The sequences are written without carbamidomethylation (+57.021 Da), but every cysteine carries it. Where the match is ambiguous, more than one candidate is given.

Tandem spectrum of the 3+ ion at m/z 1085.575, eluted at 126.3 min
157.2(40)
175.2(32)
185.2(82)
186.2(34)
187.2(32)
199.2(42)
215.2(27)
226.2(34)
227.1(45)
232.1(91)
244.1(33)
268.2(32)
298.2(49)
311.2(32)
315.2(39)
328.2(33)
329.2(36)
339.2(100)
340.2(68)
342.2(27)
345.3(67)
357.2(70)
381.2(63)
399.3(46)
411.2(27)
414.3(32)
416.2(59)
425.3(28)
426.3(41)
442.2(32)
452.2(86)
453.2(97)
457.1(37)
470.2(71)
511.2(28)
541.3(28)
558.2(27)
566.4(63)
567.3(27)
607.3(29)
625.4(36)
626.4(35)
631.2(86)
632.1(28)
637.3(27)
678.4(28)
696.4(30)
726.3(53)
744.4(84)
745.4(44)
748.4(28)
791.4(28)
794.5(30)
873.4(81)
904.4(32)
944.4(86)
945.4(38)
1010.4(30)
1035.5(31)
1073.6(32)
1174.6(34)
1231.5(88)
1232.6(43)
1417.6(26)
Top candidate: ALITAPELLILDDTTSAVDAGTEAEINTALGR
Assignment confidence: 0.99
Modifications: none | Elemental formula: C140H236N36O52 | Backbone bonds with an ion: 18 of 31 | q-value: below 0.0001 | Precursor neutral mass: 3253.703 Da
Annotated peaks:
m/z 157.2: a2
m/z 175.2: y1
m/z 185.2: b2
m/z 232.1: y2
m/z 298.2: b3
m/z 345.3: y3
m/z 381.2: b4-H2O
m/z 399.3: b4
m/z 416.2: y4
m/z 470.2: b5
m/z 631.2: y6
m/z 632.1: y6 iso1
m/z 678.4: b7-H2O
m/z 696.4: b7
m/z 744.4: y7
m/z 745.4: y7 iso1
m/z 791.4: b8-H2O
m/z 794.5: y16++
m/z 873.4: y8
m/z 944.4: y9
m/z 945.4: y9 iso1
m/z 1073.6: y10
m/z 1174.6: y11
m/z 1231.5: y12
m/z 1232.6: y12 iso1
m/z 1417.6: y14

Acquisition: Sample species: Salmonella phage SPN3US. Experimental condition: material: cells; medium: M9CA medium with glucose. Protease used: trypsin. Recorded on Orbitrap Fusion Lumos. MS2 resolution: low (0.5 m/z tolerance).